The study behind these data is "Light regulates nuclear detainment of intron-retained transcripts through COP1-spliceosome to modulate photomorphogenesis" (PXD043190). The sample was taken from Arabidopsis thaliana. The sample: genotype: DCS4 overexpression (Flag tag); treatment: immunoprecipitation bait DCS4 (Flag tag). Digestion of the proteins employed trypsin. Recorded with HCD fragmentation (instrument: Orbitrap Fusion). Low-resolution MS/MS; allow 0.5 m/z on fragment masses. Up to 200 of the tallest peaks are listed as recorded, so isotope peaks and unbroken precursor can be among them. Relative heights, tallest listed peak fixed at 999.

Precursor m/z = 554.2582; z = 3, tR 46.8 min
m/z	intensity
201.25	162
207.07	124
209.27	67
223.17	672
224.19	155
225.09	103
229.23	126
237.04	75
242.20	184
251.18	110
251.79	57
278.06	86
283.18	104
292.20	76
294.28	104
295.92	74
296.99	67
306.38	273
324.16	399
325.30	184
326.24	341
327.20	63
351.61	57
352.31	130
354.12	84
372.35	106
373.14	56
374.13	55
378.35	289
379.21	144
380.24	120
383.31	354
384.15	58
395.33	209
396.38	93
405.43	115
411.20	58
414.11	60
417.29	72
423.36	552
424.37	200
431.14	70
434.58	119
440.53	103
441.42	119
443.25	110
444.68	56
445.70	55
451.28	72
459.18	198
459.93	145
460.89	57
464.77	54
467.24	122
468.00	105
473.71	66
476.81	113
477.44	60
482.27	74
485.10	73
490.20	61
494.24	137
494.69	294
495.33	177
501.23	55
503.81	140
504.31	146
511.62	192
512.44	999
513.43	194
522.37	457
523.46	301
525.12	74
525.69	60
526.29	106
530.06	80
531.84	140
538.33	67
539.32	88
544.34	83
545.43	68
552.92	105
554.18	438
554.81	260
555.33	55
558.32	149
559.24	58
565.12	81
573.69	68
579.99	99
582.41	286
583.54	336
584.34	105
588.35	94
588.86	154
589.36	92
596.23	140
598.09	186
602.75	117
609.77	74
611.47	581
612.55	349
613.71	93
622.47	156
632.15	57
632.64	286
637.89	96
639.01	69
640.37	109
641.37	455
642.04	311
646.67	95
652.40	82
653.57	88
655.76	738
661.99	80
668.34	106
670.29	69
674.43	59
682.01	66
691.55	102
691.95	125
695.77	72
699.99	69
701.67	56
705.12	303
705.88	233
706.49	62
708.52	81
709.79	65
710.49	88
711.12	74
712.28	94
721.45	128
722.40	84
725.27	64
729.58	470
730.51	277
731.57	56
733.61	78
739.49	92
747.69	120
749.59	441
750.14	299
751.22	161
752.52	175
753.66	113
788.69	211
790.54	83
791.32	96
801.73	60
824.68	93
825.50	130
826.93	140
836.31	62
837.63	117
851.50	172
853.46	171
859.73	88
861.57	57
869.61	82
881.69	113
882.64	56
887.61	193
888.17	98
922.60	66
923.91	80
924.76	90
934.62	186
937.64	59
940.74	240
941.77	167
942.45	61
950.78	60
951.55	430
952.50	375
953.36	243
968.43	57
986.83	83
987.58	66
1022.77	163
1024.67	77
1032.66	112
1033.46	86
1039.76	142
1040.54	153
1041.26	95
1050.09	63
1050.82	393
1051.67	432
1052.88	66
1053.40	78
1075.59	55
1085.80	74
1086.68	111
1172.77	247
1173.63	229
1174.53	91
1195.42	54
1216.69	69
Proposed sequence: YSFSHVDDVVEGHVA
Est. probability: 99%
Other candidates: none found
Formula: C74H105N19O25 | Explained intensity: 17% | Neutral mass: 1659.753 Da | Termini: one end was not made by the enzyme | Residues whose order the peaks leave open: S4-H5, H13-A15
Interpreted peaks: [(223.17, "a2"), (251.18, "b2"), (326.24, "y3"), (383.31, "y4"), (384.15, "y4 iso1"), (512.44, "y5"), (513.43, "y5 iso1"), (611.47, "y6"), (622.47, "b5"), (632.64, "y12++"), (710.49, "y7"), (721.45, "b6"), (749.59, "y14++"), (825.50, "y8"), (951.55, "b8")]